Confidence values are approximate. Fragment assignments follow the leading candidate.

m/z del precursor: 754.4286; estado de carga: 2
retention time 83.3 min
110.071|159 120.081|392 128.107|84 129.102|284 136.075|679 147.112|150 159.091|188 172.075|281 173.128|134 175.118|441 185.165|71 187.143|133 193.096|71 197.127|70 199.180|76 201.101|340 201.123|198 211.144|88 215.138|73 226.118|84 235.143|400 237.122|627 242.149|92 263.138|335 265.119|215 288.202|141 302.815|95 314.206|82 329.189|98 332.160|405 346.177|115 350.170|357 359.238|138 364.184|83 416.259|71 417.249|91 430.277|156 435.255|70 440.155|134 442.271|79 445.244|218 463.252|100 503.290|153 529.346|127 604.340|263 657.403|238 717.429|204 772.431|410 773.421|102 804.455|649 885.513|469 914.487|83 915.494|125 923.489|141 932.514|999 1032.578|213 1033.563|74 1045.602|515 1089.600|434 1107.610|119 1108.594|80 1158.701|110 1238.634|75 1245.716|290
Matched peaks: y1 +R (175.118), y2 +I (288.202), y3 +Q (416.259), y4 +S (503.290), y5 +T (604.340), y6 +L (717.429), y7 +S (804.455), y8 +Q (932.514), y9 +I (1045.602), y11 +SL (1245.716), b2 +VY (263.138), b3 +S (350.170), b4 +L (463.252), y8-NH3 (915.494), b3-H2O (332.160), b4-H2O (445.244), b7-H2O (773.421), a2 (235.143), internal-SL-CO (173.128), internal-LT-CO (187.143), internal-LT-H2O (197.127), internal-SL (201.123), internal-LT (215.138), internal-IQ (242.149), internal-SLI (314.206), internal-YSL-H2O (346.177), internal-YSL (364.184), Imm-Y (136.075)
Best match: VYSLIQSLTSQIR (prob. 99%)
Modifications: none; Formula: C67H114N18O21; Calculated mass: 1506.8406 Da; Precursor error: +1.4 ppm; Bonds covered: 11 of 12; Protein: Inositol hexakisphosphate and diphosphoinositol-pentakisphosphate kinase 2 (Ppip5k2, Q6ZQB6); Residues the ladder does not order: V1-Y2

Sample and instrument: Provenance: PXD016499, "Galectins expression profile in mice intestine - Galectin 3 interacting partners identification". The sample was taken from Mus musculus. Recorded for this sample: strain: C57BL/6; material: jejunum enterocytes. The digestion used trypsin. How were the ions fragmented? By HCD.